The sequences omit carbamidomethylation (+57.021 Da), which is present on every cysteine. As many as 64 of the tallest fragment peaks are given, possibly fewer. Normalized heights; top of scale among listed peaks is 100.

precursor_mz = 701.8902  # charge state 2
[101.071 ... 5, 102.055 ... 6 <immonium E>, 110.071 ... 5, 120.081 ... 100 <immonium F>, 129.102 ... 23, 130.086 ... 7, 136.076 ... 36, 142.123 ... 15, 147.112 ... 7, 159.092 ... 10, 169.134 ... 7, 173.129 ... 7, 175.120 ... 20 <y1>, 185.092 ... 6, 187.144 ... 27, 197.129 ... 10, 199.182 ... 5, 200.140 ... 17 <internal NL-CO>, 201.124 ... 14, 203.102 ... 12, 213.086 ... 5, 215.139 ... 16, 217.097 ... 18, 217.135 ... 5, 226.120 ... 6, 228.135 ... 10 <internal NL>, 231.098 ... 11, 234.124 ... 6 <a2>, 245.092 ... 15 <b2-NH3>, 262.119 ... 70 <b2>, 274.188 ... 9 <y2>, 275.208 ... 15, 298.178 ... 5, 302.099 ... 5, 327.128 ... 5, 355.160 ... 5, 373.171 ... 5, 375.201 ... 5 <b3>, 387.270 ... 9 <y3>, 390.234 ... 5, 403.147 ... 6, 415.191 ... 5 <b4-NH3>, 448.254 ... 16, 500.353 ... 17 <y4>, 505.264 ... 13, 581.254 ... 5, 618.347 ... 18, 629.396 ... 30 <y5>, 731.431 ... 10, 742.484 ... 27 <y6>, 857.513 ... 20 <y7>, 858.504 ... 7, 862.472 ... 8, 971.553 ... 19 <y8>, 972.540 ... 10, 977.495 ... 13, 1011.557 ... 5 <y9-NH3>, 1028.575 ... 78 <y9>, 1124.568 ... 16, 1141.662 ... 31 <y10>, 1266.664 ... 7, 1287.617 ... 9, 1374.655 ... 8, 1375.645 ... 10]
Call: FNLGNDIELIVR (99%)
Modifications: none | Chemical formula: C63H103N17O19 | Calculated mass: 1401.7616 Da | Share of listed intensity explained: 52% | Bond coverage: 10 of 11 | From protein: Eukaryotic translation initiation factor 3 subunit D (DPMN_041389, A0A9D4CZB3) | Location: 367-378
Probably mixed in: LTTEGDLSYFDMLLDDKK, charge 3, m/z 702.01; its peaks: 147.112 [y1], 215.139 [b2], 275.208 [y2], 390.234 [y3], 505.264 [y4], 618.347 [y5], 731.431 [y6], 862.472 [y7], 977.495 [y8], 1124.568 [y9], 1374.655 [y11]

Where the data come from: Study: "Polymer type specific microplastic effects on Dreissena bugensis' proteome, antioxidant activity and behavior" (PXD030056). organism=Dreissena rostriformis bugensis. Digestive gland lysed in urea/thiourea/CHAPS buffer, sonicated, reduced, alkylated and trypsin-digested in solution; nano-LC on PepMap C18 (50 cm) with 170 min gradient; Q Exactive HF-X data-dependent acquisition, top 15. Recorded for this sample: material: digestive gland. Proteolytic enzyme: trypsin. Mass spectrometer: Q Exactive HF-X.